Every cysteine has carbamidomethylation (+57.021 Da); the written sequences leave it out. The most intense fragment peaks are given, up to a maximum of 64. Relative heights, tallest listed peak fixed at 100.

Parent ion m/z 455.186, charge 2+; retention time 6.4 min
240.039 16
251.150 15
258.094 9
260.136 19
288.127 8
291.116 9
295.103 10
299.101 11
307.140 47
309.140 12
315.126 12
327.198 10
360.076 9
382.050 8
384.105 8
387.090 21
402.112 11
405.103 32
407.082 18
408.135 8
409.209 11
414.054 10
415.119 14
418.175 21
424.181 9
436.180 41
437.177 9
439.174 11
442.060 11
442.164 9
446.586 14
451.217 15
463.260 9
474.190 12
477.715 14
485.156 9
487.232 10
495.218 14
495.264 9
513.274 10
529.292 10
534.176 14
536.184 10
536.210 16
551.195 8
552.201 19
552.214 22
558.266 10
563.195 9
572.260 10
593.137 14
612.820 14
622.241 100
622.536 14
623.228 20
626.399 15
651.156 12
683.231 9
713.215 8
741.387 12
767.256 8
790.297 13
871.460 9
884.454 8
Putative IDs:
1) TWADECK (moderate)
Observed mass: 908.357 Da
Explained peaks: 260.14 a2 | 307.14 y2 | 418.18 y3-18 | 436.18 y3 | 474.19 b4 | 534.18 y4-17 | 622.24 y5

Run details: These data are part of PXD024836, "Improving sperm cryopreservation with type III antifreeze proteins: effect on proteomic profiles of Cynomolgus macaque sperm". Protease for the digest: trypsin. Spectrometer: timsTOF Pro.